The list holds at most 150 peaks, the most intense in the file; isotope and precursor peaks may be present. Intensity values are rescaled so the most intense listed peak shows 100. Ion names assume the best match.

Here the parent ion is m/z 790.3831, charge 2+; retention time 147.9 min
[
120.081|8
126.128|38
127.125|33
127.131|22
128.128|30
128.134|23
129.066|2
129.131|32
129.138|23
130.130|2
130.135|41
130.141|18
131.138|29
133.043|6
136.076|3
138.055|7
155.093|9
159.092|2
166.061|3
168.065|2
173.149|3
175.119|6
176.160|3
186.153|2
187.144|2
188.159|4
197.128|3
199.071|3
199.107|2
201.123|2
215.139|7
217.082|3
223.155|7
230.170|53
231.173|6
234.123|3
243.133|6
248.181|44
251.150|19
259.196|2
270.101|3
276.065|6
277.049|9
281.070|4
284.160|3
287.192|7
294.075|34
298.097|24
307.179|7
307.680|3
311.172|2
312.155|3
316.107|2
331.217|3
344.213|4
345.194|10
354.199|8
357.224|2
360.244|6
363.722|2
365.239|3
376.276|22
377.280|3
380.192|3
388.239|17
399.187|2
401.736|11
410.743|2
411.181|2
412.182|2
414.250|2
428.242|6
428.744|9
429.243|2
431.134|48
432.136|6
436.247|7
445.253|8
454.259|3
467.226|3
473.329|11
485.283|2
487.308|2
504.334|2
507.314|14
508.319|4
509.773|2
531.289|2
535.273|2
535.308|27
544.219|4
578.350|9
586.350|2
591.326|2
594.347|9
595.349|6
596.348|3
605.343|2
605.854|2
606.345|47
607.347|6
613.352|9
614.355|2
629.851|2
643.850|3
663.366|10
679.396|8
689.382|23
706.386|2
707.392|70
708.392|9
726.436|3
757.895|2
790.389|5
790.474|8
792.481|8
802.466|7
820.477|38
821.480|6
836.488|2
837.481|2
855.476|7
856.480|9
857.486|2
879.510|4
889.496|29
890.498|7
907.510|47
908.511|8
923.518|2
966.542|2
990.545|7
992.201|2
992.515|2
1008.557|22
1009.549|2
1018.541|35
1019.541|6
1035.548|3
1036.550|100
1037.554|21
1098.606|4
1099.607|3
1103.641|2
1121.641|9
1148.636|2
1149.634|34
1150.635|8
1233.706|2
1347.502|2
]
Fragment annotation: [(294.075, "y2 +C[Carbamidomethyl]D"), (431.134, "y3 +H"), (544.219, "y4 +L"), (287.192, "b1 +[TMT6plex]-G"), (388.239, "b2 +T"), (535.308, "b3 +F"), (606.345, "b4 +A"), (707.392, "b5 +T"), (820.477, "b6 +L"), (907.510, "b7 +S"), (1036.550, "b8 +E"), (1149.634, "b9 +L"), (643.850, "b10++ +H"), (276.065, "y2-H2O"), (689.382, "b5-H2O"), (802.466, "b6-H2O"), (889.496, "b7-H2O"), (1018.541, "b8-H2O"), (259.196, "a1"), (360.244, "a2"), (507.314, "a3"), (578.350, "a4"), (679.396, "a5"), (792.481, "a6"), (879.510, "a7"), (1008.557, "a8"), (1121.641, "a9"), (790.389, "precursor++"), (187.144, "TL-CO internal"), (197.128, "TL-H2O internal"), (199.071, "SE-H2O internal"), (201.123, "LS internal"), (215.139, "TL internal"), (217.082, "SE internal"), (223.155, "LH-CO internal"), (243.133, "EL internal"), (251.150, "LH internal"), (270.101, "HC[Carbamidomethyl]-CO internal"), (298.097, "HC[Carbamidomethyl] internal"), (380.192, "ELH internal"), (411.181, "LHC[Carbamidomethyl] internal"), (467.226, "SELH internal"), (120.081, "imm. F"), (133.043, "imm. C(cam)"), (230.170, "whole tag"), (126.128, "reporter ion"), (127.125, "reporter ion"), (127.131, "reporter ion"), (128.128, "reporter ion"), (128.134, "reporter ion"), (129.131, "reporter ion"), (129.138, "reporter ion"), (130.130, "reporter ion"), (130.135, "reporter ion"), (130.141, "reporter ion"), (131.138, "reporter ion"), (231.173, "whole tag iso1"), (432.136, "y3 iso1"), (508.319, "a3 iso1"), (607.347, "b4 iso1"), (708.392, "b5 iso1"), (821.480, "b6 iso1"), (890.498, "b7-H2O iso1"), (908.511, "b7 iso1"), (1019.541, "b8-H2O iso1"), (1037.554, "b8 iso1"), (1150.635, "b9 iso1")]
Likeliest peptide: [TMT6plex]-GTFATLSELHC[Carbamidomethyl]D
How sure: 99%
Mods: a TMT 6/10/11-plex tag on the N-terminus and carbamidomethylation on C11
Chemical formula: C65[13C]4H107N16[15N]O23S
Theoretical neutral mass: 1578.7551 Da
Precursor mass error: -2.2 ppm
Species: Homo sapiens
Order not shown by the fragments: C11-D12

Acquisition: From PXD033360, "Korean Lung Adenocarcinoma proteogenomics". The material is from Homo sapiens. Sample conditions: material: lung tissue; clinical group: never-smoker lung adenocarcinoma without EGFR or ALK alteration; extract: tryptic peptides, high-pH reversed-phase fraction, global proteome; fraction: 22. Digestion: trypsin. MS instrument: Q Exactive | fragmentation: HCD.